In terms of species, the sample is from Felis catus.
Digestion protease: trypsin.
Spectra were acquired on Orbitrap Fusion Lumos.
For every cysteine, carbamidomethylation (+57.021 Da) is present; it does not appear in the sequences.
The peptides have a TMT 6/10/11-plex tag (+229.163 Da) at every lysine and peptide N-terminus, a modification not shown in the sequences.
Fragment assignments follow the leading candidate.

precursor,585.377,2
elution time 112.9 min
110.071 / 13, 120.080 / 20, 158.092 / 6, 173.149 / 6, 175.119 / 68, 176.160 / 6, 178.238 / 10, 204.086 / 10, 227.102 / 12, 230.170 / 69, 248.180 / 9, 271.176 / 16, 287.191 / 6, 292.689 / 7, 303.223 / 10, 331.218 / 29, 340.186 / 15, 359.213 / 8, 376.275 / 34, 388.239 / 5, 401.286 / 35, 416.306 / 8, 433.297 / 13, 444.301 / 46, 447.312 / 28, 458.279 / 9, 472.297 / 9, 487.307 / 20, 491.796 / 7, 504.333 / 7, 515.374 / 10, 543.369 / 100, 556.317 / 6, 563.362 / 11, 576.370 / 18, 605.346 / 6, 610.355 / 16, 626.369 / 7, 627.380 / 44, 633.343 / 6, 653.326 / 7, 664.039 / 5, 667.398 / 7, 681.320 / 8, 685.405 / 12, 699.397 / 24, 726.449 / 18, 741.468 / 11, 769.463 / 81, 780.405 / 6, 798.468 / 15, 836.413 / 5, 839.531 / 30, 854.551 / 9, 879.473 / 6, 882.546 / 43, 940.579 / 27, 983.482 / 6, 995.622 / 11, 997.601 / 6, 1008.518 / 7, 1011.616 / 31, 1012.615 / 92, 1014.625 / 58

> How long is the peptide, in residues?
Number of residues: 8.

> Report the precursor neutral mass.
The expression (m/z − 1.00728) × 2 evaluates to 1168.739 Da.

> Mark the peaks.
[(543.369, "b3"), (769.463, "b5"), (230.170, "tag ion"), (175.119, "y1"), (444.301, "b2"), (627.380, "y5"), (882.546, "b6"), (401.286, "y3"), (839.531, "y7"), (331.218, "b1"), (726.449, "y6"), (576.370, "prec-H2O^2"), (271.176, "y2-NH3"), (610.355, "y5-NH3"), (340.186, "PEL internal"), (227.102, "PE internal"), (741.468, "a5"), (995.622, "b7"), (303.223, "a1"), (515.374, "a3"), (854.551, "a6"), (416.306, "a2"), (158.092, "y1-NH3")]

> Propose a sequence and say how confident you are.
TLVPELIR (99%)

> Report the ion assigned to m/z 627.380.
m/z 627.380 = y5; the last 5 residues (PELIR), charge 1+.

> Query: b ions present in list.
b1, b2, b3, b5, b6 and b7.